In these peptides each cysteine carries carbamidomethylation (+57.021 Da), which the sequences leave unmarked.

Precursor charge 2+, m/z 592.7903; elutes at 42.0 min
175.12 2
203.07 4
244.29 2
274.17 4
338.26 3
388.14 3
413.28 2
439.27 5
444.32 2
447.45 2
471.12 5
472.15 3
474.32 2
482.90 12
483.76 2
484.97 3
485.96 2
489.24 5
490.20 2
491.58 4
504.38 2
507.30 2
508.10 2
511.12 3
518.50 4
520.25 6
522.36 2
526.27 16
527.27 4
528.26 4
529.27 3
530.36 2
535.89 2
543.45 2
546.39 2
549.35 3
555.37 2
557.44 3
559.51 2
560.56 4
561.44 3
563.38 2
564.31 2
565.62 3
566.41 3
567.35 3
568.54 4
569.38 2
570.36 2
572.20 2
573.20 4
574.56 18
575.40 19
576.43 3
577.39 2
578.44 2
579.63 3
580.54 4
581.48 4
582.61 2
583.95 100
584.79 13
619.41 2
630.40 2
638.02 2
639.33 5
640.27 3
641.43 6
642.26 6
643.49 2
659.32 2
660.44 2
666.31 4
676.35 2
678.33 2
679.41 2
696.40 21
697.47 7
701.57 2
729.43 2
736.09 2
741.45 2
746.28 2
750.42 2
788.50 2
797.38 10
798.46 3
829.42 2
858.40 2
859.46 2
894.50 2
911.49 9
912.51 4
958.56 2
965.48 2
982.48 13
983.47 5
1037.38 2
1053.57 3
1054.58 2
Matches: {"MAANTGLSTYR": "99%"}
Modifications: none
Calculated monoisotopic mass: 1183.5656 Da
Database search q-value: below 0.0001
Marked peaks: precursor-H2O++ 583.95; y6 696.40; y4 526.27; y9 982.48; y9-H2O++ 482.90; y7 797.38; y8 911.49; y6 M+1 697.47; b7-NH3 642.26; b5 489.24; y5 639.33; y9 M+1 983.47; b5-H2O 471.12; y3 439.27; b2 203.07; b3 274.17; y8 M+1 912.51; y7 M+1 798.46; b4 388.14; y5 M+1 640.27; y2 338.26; y10 1053.57; y9-NH3 965.48; y6-H2O 678.33; b5 M+1 490.20; y10 M+1 1054.58

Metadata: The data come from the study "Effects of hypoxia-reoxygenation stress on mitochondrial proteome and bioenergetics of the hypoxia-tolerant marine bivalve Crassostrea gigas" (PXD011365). Species of origin: Magallana gigas. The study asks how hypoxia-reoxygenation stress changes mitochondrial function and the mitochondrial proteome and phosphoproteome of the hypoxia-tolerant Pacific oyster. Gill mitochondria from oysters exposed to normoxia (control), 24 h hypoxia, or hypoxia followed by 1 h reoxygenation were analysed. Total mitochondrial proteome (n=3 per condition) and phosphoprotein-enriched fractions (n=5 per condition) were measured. Experimental condition: material: gill mitochondria; extract: phosphoprotein-enriched mitochondrial proteins. Proteins were proteolysed with trypsin. Fragmentation | CID. The fragment scans are low resolution (about ±0.5 m/z).